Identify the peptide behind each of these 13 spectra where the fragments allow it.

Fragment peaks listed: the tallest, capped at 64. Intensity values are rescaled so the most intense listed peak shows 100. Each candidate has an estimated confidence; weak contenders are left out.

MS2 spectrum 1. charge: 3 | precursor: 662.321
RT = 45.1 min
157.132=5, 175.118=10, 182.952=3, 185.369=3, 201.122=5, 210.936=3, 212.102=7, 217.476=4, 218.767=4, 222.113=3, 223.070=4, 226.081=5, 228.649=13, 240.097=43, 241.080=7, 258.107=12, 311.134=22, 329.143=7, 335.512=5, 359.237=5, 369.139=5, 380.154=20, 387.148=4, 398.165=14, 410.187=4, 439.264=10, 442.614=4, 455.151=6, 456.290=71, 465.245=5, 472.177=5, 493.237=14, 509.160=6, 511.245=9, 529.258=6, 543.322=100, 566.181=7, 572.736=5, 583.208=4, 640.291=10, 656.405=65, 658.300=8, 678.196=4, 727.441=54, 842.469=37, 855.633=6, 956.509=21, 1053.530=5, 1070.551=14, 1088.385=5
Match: Q[Deamidated]QASLEEQNNDALSPAIR - 0.95
PTMs: deamidation on Q1
Matched intensity: 80%
Residues the ladder does not order: Q1-Q2, S4-L5, E7-Q8, A16-I17
Assigned peaks: y1 175.118, SL internal 201.122, y4++ 228.649, b2-H2O 240.097, b2-NH3 241.080, b2 258.107, b3-H2O 311.134, b3 329.143, y3 359.237, EEQ-H2O internal 369.139, EEQ internal 387.148, b4-H2O 398.165, y4-NH3 439.264, y4 456.290, QNND internal 472.177, b5-H2O 511.245, b5 529.258, y5 543.322, b6-H2O 640.291, y6 656.405, b6 658.300, y7 727.441, y8 842.469, y9 956.509, y10-NH3 1053.530, y10 1070.551

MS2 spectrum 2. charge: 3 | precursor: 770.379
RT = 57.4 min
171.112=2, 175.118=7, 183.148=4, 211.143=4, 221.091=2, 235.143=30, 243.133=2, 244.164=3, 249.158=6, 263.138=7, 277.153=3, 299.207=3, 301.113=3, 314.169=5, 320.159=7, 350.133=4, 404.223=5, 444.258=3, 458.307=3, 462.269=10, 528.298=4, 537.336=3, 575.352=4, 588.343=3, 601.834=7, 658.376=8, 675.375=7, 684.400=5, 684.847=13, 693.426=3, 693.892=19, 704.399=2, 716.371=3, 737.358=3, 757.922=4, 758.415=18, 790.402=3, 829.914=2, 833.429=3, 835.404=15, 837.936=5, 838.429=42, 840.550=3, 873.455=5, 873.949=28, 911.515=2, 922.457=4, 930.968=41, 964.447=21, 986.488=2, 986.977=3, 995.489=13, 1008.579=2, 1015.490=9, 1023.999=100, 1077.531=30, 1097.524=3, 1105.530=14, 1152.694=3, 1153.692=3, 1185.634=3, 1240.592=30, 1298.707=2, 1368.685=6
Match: VYGENAC[Carbamidomethyl]Q[Deamidated]ALFQSRPEAIVR - 0.70; else VYGEN[Deamidated]AC[Carbamidomethyl]QALFQSRPEAIVR - 0.25
Localization is not certain.
Assigned peaks under the best match: y1 175.118, YG internal 221.091, a2 235.143, b2 263.138, GEN internal 301.113, Q[Deamidated]AL internal 314.169, b3 320.159, YGE internal 350.133, y4 458.307, y9++ 528.298, y10++ 601.834, y11++ 658.376, y6 684.400, y12++ 693.892, y19+++ 737.358, y13++ 758.415, y14-NH3++ 829.914, y14++ 838.429, y15++ 873.949, y16-NH3++ 922.457, y16++ 930.968, y17-H2O++ 986.488, y17-NH3++ 986.977, y17++ 995.489, y18-NH3++ 1015.490, y18++ 1023.999, y19++ 1105.530, y10-NH3 1185.634, y11-NH3 1298.707

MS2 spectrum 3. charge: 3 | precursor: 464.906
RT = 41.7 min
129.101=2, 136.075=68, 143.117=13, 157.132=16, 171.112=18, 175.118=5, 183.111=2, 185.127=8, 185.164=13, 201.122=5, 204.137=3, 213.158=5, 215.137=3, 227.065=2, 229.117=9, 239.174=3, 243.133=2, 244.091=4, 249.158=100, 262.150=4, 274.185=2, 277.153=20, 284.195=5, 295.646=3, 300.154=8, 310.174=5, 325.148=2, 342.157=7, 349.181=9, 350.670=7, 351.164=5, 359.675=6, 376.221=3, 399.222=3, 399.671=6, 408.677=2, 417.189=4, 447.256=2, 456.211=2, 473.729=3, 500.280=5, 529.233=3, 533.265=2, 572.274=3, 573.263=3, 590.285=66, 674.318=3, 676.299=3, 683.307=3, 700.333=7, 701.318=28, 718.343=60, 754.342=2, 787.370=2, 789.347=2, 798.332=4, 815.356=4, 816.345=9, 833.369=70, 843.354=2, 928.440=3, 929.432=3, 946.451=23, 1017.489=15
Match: YIVALDQGT[Dehydrated]TSSR - 0.45; else YIVALDQGTT[Dehydrated]SSR - 0.45
Localization is not certain.
Assigned peaks under the best match: imm Y 136.075, VA-CO internal 143.117, AL-CO internal 157.132, VA internal 171.112, y1 175.118, AL internal 185.127, IV-CO internal 185.164, LD-CO internal 201.122, IV internal 213.158, LD internal 229.117, DQ internal 244.091, a2 249.158, y2 262.150, b2 277.153, IVA internal 284.195, y6++ 295.646, ALD internal 300.154, y3 349.181, y7-H2O++ 350.670, y7-NH3++ 351.164, y7++ 359.675, b3 376.221, VALD internal 399.222, y8-NH3++ 408.677, y8++ 417.189, b4 447.256, y9++ 473.729, y5 533.265, y6-H2O 572.274, y6-NH3 573.263, y6 590.285, y7-H2O 700.333, y7-NH3 701.318, y7 718.343, y8-H2O 815.356, y8-NH3 816.345, y8 833.369, y9-H2O 928.440, y9-NH3 929.432, y9 946.451, y10 1017.489

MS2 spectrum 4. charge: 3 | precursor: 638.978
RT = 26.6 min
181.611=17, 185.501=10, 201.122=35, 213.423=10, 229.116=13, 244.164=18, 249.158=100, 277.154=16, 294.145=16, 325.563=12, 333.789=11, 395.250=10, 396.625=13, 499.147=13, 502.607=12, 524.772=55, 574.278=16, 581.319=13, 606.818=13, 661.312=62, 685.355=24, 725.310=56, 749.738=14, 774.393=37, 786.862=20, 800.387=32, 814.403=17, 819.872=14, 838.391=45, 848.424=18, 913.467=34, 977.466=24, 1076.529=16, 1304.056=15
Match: VEGRKDDLYLSSEQM[Oxidation]K via the M+1 peak - 0.90
PTMs: oxidation on M15
Matched intensity: 48%
Residues the ladder does not order: V1-E2, G3-D6, S11-Q14, M15-K16
Assigned peaks: a2 201.122, b2 229.116, b5-NH3++ 277.154, y2 294.145, y5-CH4SO 574.278, y6-CH4SO 661.312, b6 685.355, y6 725.310, y7-CH4SO 774.393, b7 800.387, y7 838.391, b8 913.467, b9 1076.529

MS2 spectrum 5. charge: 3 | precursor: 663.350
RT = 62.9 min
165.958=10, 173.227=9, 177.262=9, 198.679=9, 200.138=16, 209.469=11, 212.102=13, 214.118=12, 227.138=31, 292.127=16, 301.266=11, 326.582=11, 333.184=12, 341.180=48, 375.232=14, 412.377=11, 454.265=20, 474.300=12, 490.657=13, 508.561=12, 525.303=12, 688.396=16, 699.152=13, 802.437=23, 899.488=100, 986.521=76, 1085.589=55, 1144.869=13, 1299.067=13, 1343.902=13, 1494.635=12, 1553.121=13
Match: [Formyl]-VVNIASYQVSPNDVVSIR - 0.90
PTMs: formylation on the N-terminus
Matched intensity: 68%
Residues the ladder does not order: V1-V2, S6-Q8, D13-V14, S16-R18
Assigned peaks: PN internal 212.102, VN internal 214.118, b2 227.138, YQ internal 292.127, b3 341.180, y3 375.232, b4 454.265, y4 474.300, b5 525.303, y6 688.396, y7 802.437, y8 899.488, y9 986.521, y10 1085.589

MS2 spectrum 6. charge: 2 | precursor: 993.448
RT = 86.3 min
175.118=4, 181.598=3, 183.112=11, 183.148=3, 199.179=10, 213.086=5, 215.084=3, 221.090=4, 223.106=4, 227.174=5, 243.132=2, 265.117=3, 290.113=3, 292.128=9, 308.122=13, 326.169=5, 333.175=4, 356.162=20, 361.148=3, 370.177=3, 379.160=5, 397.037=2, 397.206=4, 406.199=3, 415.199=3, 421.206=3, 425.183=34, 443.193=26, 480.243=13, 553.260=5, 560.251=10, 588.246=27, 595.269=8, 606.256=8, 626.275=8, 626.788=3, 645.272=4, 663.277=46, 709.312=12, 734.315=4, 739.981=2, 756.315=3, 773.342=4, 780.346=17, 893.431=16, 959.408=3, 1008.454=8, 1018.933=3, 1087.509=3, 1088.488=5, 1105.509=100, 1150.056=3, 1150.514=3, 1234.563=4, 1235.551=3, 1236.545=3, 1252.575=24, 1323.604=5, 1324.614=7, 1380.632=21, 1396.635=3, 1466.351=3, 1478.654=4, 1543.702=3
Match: C[Pyro-carbamidomethyl]VLSYGAFPDIANDFGEK - 0.70
Assigned peaks: PD internal 213.086, a2 215.084, YG internal 221.090, SYG-H2O internal 290.113, YGA internal 292.128, SYG internal 308.122, PDI internal 326.169, y3 333.175, b3 356.162, SYGA internal 379.160, PDIA internal 397.206, a4 415.199, LSYG internal 421.206, b4-H2O 425.183, b4 443.193, y4 480.243, y10++ 553.260, b5-H2O 588.246, y5 595.269, b5 606.256, PDIAND internal 626.275, y11++ 626.788, b6-H2O 645.272, b6 663.277, y6 709.312, b7 734.315, y7 780.346, y8 893.431, y9 1008.454, y10-H2O 1087.509, y10-NH3 1088.488, y10 1105.509, y11-H2O 1234.563, y11-NH3 1235.551, y11-NH3 isotope 1236.545, y11 1252.575, y12 1323.604, y12 isotope 1324.614, y13 1380.632, y14 1543.702

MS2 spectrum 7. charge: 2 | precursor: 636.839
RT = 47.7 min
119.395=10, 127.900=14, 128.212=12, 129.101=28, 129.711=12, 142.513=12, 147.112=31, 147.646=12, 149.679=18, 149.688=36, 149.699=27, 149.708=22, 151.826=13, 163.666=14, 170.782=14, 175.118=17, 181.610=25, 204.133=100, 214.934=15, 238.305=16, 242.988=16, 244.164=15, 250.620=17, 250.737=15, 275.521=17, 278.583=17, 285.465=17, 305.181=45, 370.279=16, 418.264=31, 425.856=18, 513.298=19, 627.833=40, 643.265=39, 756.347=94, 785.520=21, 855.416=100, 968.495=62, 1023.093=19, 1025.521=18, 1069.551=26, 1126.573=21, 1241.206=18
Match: [Formyl]-RDDEVIVLTGK - 0.30
Assigned peaks: y1-H2O 129.101, y1 147.112, y2 204.133, y3 305.181, y4 418.264, precursor-H2O++ 627.833, b5 643.265, b6 756.347, b7 855.416, b8 968.495, b9 1069.551, b10 1126.573

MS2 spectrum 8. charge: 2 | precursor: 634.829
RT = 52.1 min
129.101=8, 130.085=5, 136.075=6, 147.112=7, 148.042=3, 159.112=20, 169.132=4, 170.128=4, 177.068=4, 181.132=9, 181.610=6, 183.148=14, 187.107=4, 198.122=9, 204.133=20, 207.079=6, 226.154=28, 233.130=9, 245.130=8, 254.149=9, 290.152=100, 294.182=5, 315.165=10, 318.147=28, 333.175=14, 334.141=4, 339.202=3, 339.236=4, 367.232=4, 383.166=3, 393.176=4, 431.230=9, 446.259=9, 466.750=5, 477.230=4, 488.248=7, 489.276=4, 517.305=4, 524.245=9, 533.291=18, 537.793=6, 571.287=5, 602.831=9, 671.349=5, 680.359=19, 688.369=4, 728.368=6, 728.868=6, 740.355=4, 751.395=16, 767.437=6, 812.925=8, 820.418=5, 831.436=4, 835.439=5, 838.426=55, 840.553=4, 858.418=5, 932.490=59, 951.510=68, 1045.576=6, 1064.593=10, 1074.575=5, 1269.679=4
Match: [Carbamidomethyl]-M[Oxidation]ILSAFSLEGK - 0.90
PTMs: carbamidomethylation on the N-terminus and oxidation on M1
Matched intensity: 59%
Residues the ladder does not order: none
Assigned peaks: y1-H2O 129.101, y1-NH3 130.085, y1 147.112, a1 177.068, y2-NH3 187.107, y2 204.133, b2-CH4SO 254.149, a2 290.152, y3-H2O 315.165, b2 318.147, y3 333.175, b3-CH4SO 367.232, SAFS internal 393.176, b3 431.230, y4 446.259, FSLE internal 477.230, y5 533.291, b5-H2O 571.287, precursor-CH4SO++ 602.831, y6 680.359, y7 751.395, y8-H2O 820.418, y8 838.426, y9 951.510, y10 1064.593

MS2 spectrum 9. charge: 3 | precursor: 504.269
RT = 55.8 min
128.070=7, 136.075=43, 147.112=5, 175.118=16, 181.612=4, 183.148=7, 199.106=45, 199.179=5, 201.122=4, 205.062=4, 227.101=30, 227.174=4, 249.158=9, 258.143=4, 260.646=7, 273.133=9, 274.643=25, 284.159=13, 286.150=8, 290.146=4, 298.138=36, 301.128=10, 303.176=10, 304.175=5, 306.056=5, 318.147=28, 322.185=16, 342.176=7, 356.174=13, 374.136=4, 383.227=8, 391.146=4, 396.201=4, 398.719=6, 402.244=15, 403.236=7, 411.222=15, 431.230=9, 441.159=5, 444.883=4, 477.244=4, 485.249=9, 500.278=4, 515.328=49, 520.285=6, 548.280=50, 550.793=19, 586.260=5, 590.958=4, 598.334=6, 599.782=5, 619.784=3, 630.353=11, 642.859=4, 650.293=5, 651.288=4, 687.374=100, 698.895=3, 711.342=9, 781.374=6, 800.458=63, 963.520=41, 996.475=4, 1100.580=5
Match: [Delta:H(2)C(2)]-AEAIHYIGDLVQR - 0.90
PTMs: an acetaldehyde adduct on the N-terminus
Matched intensity: 76%
Residues the ladder does not order: A1-E2
Assigned peaks: imm Y 136.075, y1 175.118, a2 199.106, b2 227.101, HY-CO internal 273.133, b5++ 274.643, y2-NH3 286.150, b3 298.138, HY internal 301.128, y2 303.176, AIH internal 322.185, b6++ 356.174, a4 383.227, y3 402.244, b4 411.222, AIHY internal 485.249, y4 515.328, a5 520.285, b5 548.280, y9++ 550.793, y10-H2O++ 598.334, y5 630.353, y11++ 642.859, y6 687.374, b6 711.342, y7 800.458, y8 963.520, b9 996.475, y9 1100.580

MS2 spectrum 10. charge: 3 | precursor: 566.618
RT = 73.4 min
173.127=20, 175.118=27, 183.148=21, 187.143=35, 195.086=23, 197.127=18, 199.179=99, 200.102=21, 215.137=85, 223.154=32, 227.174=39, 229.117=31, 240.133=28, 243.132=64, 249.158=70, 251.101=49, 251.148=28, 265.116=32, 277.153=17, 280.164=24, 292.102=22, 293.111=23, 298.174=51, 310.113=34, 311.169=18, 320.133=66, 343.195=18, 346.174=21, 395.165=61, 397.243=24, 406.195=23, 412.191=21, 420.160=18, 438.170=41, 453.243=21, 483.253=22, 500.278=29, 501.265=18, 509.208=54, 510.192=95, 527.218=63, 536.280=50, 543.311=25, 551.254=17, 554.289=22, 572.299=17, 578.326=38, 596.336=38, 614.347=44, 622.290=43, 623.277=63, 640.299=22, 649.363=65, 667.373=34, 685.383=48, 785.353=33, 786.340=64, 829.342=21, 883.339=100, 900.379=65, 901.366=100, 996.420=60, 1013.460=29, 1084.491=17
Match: ITTVQAAIDYIN[Ammonia-loss]GHQA - 0.60; else ITTVQAAIDYINGHQ[Ammonia-loss]A - 0.15
Localization is not certain.
Assigned peaks under the best match: a2 187.143, b2-H2O 197.127, y2-H2O 200.102, b2 215.137, N[Ammonia-loss]GH internal 292.102, b3-H2O 298.174, y4-NH3 395.165, b4-H2O 397.243, y4 412.191, N[Ammonia-loss]GHQ internal 420.160, y5 509.208, b5 543.311, b6-H2O 596.336, b6 614.347, y6 622.290, b7-H2O 667.373, b7 685.383, y7 785.353, y8 900.379, y9 1013.460, y10 1084.491

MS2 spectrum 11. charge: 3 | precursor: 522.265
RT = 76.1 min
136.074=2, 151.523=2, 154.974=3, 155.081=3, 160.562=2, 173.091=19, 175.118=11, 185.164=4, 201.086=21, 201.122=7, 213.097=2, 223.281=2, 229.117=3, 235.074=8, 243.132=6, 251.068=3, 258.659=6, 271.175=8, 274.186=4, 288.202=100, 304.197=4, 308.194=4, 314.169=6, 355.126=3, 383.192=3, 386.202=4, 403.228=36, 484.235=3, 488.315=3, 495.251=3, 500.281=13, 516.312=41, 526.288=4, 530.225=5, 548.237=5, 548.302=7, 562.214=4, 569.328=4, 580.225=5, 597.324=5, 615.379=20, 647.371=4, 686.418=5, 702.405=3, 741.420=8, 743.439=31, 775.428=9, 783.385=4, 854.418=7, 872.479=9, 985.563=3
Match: M[Oxidation]SEQLTDQVLVER via the M+1 peak - 0.90
PTMs: oxidation on M1
Matched intensity: 33%
Residues the ladder does not order: M1-S2, E3-D7, V11-E12
Assigned peaks: y1 175.118, b2 235.074, y4++ 258.659, y5++ 308.194, y3-NH3 386.202, y3 403.228, y4 516.312, y5 615.379, y6 743.439

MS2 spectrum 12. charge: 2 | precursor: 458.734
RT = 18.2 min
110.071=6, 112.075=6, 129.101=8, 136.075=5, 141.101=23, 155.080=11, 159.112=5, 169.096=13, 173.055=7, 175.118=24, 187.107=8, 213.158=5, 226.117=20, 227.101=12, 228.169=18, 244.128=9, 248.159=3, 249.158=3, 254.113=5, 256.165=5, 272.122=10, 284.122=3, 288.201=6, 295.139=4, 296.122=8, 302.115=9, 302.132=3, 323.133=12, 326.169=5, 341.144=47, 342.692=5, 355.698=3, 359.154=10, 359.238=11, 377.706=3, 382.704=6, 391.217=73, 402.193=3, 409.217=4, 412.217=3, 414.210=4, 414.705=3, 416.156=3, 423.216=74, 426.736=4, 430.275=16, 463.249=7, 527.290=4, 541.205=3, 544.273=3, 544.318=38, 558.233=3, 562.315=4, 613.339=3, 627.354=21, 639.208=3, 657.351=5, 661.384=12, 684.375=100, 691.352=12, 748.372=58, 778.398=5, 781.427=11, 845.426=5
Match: APGM[Oxidation]NAAIR - 0.99
PTMs: oxidation on M4
Matched intensity: 65%
Residues the ladder does not order: none
Assigned peaks: a2 141.101, b2 169.096, y1 175.118, b3 226.117, AAI internal 256.165, y2 288.201, PGM[Oxidation] internal 302.115, y3 359.238, y8-CH4SO++ 391.217, y8-NH3++ 414.705, PGM[Oxidation]N internal 416.156, y8++ 423.216, precursor-CH4SO++ 426.736, y4 430.275, y5-NH3 527.290, b6-NH3 541.205, y5 544.318, b6 558.233, y6-CH4SO 627.354, y7-CH4SO 684.375, y6 691.352, y7 748.372, y8-CH4SO 781.427, y8 845.426

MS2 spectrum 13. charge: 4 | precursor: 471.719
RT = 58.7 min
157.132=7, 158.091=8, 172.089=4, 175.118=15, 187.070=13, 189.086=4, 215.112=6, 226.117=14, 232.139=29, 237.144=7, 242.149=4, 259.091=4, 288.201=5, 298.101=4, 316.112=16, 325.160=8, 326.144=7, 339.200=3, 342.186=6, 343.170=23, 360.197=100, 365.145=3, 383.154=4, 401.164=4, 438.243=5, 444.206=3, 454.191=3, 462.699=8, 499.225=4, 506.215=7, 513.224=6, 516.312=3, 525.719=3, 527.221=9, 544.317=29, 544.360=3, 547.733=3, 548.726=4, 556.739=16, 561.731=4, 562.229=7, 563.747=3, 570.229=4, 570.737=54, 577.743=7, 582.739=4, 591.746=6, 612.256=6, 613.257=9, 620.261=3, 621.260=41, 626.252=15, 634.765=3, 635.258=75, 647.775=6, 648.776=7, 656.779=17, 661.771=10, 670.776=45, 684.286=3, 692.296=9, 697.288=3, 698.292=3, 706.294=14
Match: DTTTIIDGVGEEAAIQGR, carrying a calcium ion in place of two protons (+37.947 Da) at an undetermined site - 0.40
Assigned peaks: y1-NH3 158.091, y3-NH3++ 172.089, y1 175.118, a2 189.086, y2-NH3 215.112, y2 232.139, y4++ 237.144, y3-H2O 342.186, y3-NH3 343.170, y3 360.197, b4-H2O 401.164, y5 544.317, y12++ 620.261

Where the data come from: Proteins were subjected to digestion with trypsin. Spectra from Orbitrap Fusion Lumos, fragmentation method HCD.